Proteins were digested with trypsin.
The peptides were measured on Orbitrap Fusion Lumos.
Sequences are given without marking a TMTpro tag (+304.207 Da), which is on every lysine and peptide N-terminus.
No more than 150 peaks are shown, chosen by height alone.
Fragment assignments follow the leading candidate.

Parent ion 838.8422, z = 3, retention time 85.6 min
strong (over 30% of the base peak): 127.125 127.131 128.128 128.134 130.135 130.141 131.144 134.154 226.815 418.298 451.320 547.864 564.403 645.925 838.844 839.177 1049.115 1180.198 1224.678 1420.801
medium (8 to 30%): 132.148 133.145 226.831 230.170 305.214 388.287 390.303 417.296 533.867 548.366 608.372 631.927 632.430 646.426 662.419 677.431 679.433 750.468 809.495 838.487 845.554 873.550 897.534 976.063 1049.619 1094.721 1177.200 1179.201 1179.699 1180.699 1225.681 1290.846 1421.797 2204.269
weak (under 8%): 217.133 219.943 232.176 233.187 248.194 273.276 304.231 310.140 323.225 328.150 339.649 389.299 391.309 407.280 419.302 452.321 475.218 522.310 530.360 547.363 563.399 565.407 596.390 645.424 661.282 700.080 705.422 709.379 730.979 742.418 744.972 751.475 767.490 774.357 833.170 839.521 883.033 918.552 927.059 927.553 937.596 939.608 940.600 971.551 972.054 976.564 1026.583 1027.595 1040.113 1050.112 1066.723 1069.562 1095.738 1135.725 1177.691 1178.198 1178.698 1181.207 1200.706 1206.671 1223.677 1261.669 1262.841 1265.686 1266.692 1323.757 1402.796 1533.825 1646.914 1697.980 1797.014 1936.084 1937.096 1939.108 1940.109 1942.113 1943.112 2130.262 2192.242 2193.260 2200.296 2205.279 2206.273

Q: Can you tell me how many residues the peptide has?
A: 14 residues long.

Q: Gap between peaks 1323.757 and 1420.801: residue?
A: The match is proline (P): gap 97.044, residue mass 97.053.

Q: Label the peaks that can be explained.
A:
127.125 → tag reporter
127.131 → tag reporter
128.128 → tag reporter
128.134 → tag reporter
130.135 → tag reporter
130.141 → tag reporter
131.144 → tag reporter
132.148 → tag reporter
133.145 → tag reporter
134.154 → tag reporter
305.214 → tag ion
310.140 → internal-PTE-H2O
328.150 → internal-PTE
390.303 → a1
391.309 → a1 iso1
418.298 → b1
419.302 → b1 iso1
451.320 → y1
452.321 → y1 iso1
475.218 → internal-PTEF
530.360 → internal-KP
547.864 → b4++
548.366 → b4++ iso1
564.403 → y2
565.407 → y2 iso1
596.390 → b5++
645.925 → b6++
646.426 → b6++ iso1
661.282 → internal-PTEFAD
662.419 → b3
677.431 → internal-PFK
679.433 → y3
744.972 → b8++
750.468 → y4
751.475 → y4 iso1
809.495 → b9++
833.170 → parent-NH3+++
838.844 → parent+++
839.177 → parent+++ iso1
873.550 → internal-PFKPV
883.033 → b10++
897.534 → y5
918.552 → b11++
927.059 → y11++
927.553 → y11++ iso1
976.063 → b12++
976.564 → b12++ iso1
1026.583 → y6
1040.113 → y13-H2O++
1049.115 → y13++
1049.619 → y13++ iso1
1050.112 → y13++ iso2
1066.723 → a4
1094.721 → b4
1206.671 → y8-H2O
1224.678 → y8
1225.681 → y8 iso1
1262.841 → a6
1290.846 → b6
1323.757 → y9
1402.796 → y10-H2O
1420.801 → y10
1421.797 → y10 iso1

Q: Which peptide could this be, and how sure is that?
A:
1) LPFKPVPTEFADLK 0.99

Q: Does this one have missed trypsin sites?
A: Missed sites: 0.